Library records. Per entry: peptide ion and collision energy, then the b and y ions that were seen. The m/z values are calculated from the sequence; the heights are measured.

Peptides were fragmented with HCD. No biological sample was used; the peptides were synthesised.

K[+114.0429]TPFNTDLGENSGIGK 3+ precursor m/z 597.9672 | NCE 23
147.113 ... 2% y1; 204.134 ... 13% y2; 317.218 ... 2% y3;
344.193 ... 17% b2; 351.682 ... 3% b5^2+; 374.240 ... 4% y4;
381.193 ... 5% y8^2+; 402.206 ... 6% b6^2+; 437.735 ... 15% y9^2+;
459.719 ... 24% b7^2+; 461.272 ... 5% y5; 495.249 ... 3% y10^2+;
516.261 ... 11% b8^2+; 544.772 ... 4% b9^2+; 545.772 ... 4% y11^2+;
575.315 ... 14% y6; 588.314 ... 9% b4; 609.293 ... 3% b10^2+;
666.315 ... 1% b11^2+; 702.357 ... 13% b5; 704.357 ... 18% y7;
709.831 ... 1% b12^2+; 724.854 ... 13% y14^2+; 738.342 ... 3% b13^2+;
761.379 ... 100% y8; 794.884 ... 3% b14^2+; 803.405 ... 5% b6;
823.394 ... 1% b15^2+; 874.463 ... 24% y9; 918.432 ... 42% b7;
989.490 ... 10% y10; 1031.516 ... 3% b8; 1088.537 ... 1% b9;
1090.537 ... 2% y11

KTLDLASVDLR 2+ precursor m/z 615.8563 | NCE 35
175.119 ... 12% y1; 230.150 ... 8% b2; 288.203 ... 100% y2;
343.234 ... 4% b3; 403.230 ... 3% y3; 458.261 ... 10% b4;
502.298 ... 3% y4; 571.345 ... 4% b5; 589.330 ... 16% y5;
642.382 ... 5% b6; 660.367 ... 31% y6; 729.414 ... 1% b7;
773.452 ... 33% y7; 828.483 ... 1% b8; 888.479 ... 34% y8;
943.509 ... 13% b9; 1001.563 ... 40% y9; 1102.610 ... 37% y10

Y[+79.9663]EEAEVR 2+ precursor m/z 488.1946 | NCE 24
175.119 ... 18% y1; 274.187 ... 25% y2; 373.080 ... 57% b2;
403.230 ... 25% y3; 474.267 ... 55% y4; 502.122 ... 12% b3;
573.159 ... 5% b4; 603.310 ... 100% y5; 702.202 ... 4% b5;
732.352 ... 13% y6; 801.270 ... 2% b6

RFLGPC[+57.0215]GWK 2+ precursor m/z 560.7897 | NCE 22
147.113 ... 92% y1; 304.177 ... 9% b2; 333.192 ... 19% y2;
390.214 ... 25% y3; 394.697 ... 11% b7^2+; 417.261 ... 29% b3;
474.282 ... 9% b4; 487.737 ... 30% b8^2+; 704.318 ... 21% y6;
731.366 ... 26% b6; 788.387 ... 63% b7; 817.403 ... 10% y7;
964.471 ... 18% y8; 974.466 ... 100% b8

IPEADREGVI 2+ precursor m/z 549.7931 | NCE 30
211.144 ... 4% b2; 340.187 ... 2% b3; 484.246 ... 3% b9^2+;
493.251 ... 100% y9^2+; 573.336 ... 4% y5; 688.362 ... 4% y6;
759.400 ... 14% y7; 888.442 ... 13% y8; 985.495 ... 8% y9

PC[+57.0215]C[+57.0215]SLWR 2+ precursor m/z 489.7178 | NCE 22
175.119 ... 13% y1; 258.091 ... 56% b2; 361.198 ... 9% y2;
418.121 ... 9% b3; 441.191 ... 32% y6^2+; 474.282 ... 5% y3;
505.153 ... 2% b4; 561.314 ... 22% y4; 618.237 ... 2% b5;
721.345 ... 100% y5; 804.317 ... 2% b6; 881.376 ... 82% y6

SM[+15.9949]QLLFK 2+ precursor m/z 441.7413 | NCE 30
147.113 ... 82% y1; 235.075 ... 42% b2; 294.181 ... 100% y2;
363.133 ... 38% b3; 398.225 ... 14% y6^2+; 407.265 ... 49% y3;
476.217 ... 24% b4; 520.349 ... 32% y4; 589.301 ... 7% b5;
648.408 ... 74% y5; 795.443 ... 11% y6

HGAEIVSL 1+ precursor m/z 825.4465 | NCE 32
195.088 ... 37% b2; 219.134 ... 3% y2; 266.125 ... 30% b3;
318.202 ... 3% y3; 395.167 ... 100% b4; 508.251 ... 99% b5;
607.320 ... 74% b6; 694.352 ... 17% b7

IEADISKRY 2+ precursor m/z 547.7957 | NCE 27
182.081 ... 23% y1; 243.134 ... 50% b2; 314.171 ... 7% b3;
333.700 ... 3% y5^2+; 338.182 ... 3% y2; 426.732 ... 46% y7^2+;
429.198 ... 11% b4; 491.254 ... 34% y8^2+; 542.282 ... 2% b5;
553.309 ... 26% y4; 666.393 ... 22% y5; 781.420 ... 26% y6;
852.457 ... 100% y7; 981.500 ... 32% y8

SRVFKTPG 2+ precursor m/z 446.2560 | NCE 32
173.092 ... 100% y2; 244.140 ... 4% b2; 274.140 ... 7% y3;
343.209 ... 2% b3; 360.214 ... 12% b6^2+; 408.740 ... 2% b7^2+;
490.277 ... 7% b4; 618.372 ... 42% b5; 719.420 ... 14% b6

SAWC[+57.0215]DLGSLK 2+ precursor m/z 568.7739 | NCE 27
147.113 ... 8% y1; 159.076 ... 22% b2; 260.197 ... 4% y2;
345.156 ... 11% b3; 347.229 ... 4% y3; 396.700 ... 2% y7^2+;
404.250 ... 8% y4; 489.739 ... 100% y8^2+; 505.186 ... 2% b4;
517.334 ... 11% y5; 525.258 ... 5% y9^2+; 632.361 ... 34% y6;
792.392 ... 93% y7; 978.471 ... 57% y8

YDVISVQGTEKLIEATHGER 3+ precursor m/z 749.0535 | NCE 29
175.119 ... 6% y1; 279.098 ... 44% b2; 361.183 ... 6% y3;
378.166 ... 44% b3; 498.242 ... 7% y4; 577.320 ... 3% y10^2+;
578.282 ... 4% b5; 599.290 ... 6% y5; 670.327 ... 10% y6;
677.350 ... 3% b6; 692.365 ... 3% y12^2+; 720.876 ... 33% y13^2+;
784.905 ... 24% y14^2+; 799.369 ... 19% y7; 834.439 ... 26% y15^2+;
877.955 ... 100% y16^2+; 912.453 ... 9% y8; 934.497 ... 51% y17^2+;
984.031 ... 21% y18^2+; 1025.537 ... 9% y9; 1041.545 ... 13% y19^2+;
1153.632 ... 4% y10

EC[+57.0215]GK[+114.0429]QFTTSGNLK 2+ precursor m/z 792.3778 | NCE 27
147.113 ... 15% y1; 260.197 ... 11% y2; 290.081 ... 17% b2;
347.102 ... 3% b3; 374.240 ... 6% y3; 431.261 ... 18% y4;
518.293 ... 32% y5; 589.240 ... 12% b4; 619.341 ... 58% y6;
647.841 ... 25% y11^2+; 717.298 ... 5% b5; 720.389 ... 77% y7;
727.856 ... 22% y12^2+; 864.367 ... 9% b6; 867.457 ... 100% y8;
965.415 ... 4% b7; 995.516 ... 91% y9; 1237.654 ... 10% y10;
1294.675 ... 36% y11

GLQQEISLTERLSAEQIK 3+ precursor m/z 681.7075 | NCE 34
147.113 ... 39% y1; 171.113 ... 30% b2; 260.197 ... 27% y2;
299.171 ... 19% b3; 388.255 ... 7% y3; 427.230 ... 4% b4;
472.780 ... 5% y8^2+; 517.298 ... 6% y4; 537.301 ... 5% y9^2+;
556.273 ... 4% b5; 587.825 ... 21% y10^2+; 588.335 ... 14% y5;
644.367 ... 18% y11^2+; 675.367 ... 9% y6; 687.883 ... 100% y12^2+;
744.425 ... 60% y13^2+; 788.451 ... 5% y7; 808.946 ... 53% y14^2+;
872.976 ... 41% y15^2+; 937.005 ... 9% y16^2+; 944.552 ... 4% y8;
1073.595 ... 3% y9; 1174.643 ... 8% y10; 1287.727 ... 4% y11;
1374.759 ... 10% y12; 1487.843 ... 4% y13; 1616.885 ... 1% y14